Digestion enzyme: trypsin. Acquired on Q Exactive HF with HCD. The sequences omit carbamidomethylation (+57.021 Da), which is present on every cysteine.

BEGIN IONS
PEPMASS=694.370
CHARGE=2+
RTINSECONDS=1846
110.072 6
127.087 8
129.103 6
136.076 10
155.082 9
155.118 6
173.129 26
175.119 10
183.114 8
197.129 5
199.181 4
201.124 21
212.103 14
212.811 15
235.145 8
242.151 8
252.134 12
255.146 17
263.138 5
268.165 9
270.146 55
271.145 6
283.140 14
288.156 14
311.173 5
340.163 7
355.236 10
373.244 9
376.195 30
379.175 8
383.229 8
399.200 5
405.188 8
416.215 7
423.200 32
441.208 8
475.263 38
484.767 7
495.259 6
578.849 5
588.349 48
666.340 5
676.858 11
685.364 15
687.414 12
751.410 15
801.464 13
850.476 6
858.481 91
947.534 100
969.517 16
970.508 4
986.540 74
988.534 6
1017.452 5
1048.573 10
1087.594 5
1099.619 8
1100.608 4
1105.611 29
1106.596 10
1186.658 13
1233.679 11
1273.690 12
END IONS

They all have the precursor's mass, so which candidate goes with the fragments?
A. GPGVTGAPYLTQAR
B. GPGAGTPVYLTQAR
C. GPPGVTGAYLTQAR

B, sequence GPGAGTPVYLTQAR. Matching the b and y ions to the spectrum gives 8 for A, 13 for B and 7 for C.

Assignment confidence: confident, 99%
Identified fragments:
* 947.53 = y8
* 588.35 = y5
* 475.26 = y4
* 423.20 = b6-18
* 1105.61 = y10
* 255.15 = a4
* 685.36 = p-18^2+
* 751.41 = y6
* 212.10 = b3
* 283.14 = b4
* 175.12 = y1
* 136.08 = immonium Y
* 1048.57 = y9
* 155.08 = b2
* 127.09 = a2
* 441.21 = b6
* 340.16 = b5
* 850.48 = y7
* 1087.59 = y10-18
Looks chimeric with: ISSIQGNVIVSNR, charge 2, m/z 693.89; its peaks: b2 201.12, b3 288.16, y3 376.20, y6 687.41, y7 801.46, y8 858.48, y9 986.54, y10 1099.62, y11 1186.66, y12 1273.69